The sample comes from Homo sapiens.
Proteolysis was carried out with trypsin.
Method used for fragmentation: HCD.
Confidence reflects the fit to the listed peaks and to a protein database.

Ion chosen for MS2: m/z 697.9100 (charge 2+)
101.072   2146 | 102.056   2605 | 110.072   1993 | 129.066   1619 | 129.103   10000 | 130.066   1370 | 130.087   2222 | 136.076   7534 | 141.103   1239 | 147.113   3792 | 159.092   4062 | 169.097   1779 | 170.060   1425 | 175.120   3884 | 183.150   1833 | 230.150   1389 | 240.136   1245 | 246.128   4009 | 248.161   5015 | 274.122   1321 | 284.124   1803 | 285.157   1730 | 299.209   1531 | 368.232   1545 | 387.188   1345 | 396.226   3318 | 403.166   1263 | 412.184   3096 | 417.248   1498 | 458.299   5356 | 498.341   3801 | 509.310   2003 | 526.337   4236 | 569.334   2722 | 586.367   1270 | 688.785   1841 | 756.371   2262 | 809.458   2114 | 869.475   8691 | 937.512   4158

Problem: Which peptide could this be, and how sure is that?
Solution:
1. KGINIPADQPITK (90%)

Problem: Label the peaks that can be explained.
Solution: 147.113 -> y1, 248.161 -> y2, 458.299 -> y4, 869.475 -> y8, 299.209 -> b3, 526.337 -> b5, 809.458 -> b8, 937.512 -> b9, 129.103 -> y1-H2O, 130.087 -> y1-NH3, 230.150 -> y2-H2O, 569.334 -> y5-NH3, 169.097 -> b2-NH3, 396.226 -> b4-NH3, 509.310 -> b5-NH3, 498.341 -> a5, 284.124 -> internal PAD, 285.157 -> internal GIN, 412.184 -> internal PADQ, 101.072 -> imm(Q)

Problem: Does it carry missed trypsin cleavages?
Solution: 1 skipped, after K1.

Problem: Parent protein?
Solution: Serine-protein kinase ATM (ATM, Q13315), residues 2643 to 2655.

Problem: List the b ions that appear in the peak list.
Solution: b3, b5, b8 and b9.

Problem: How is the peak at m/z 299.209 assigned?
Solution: The ion at m/z 299.209 is b3, corresponding to the first 3 residues (KGI), charge 1+.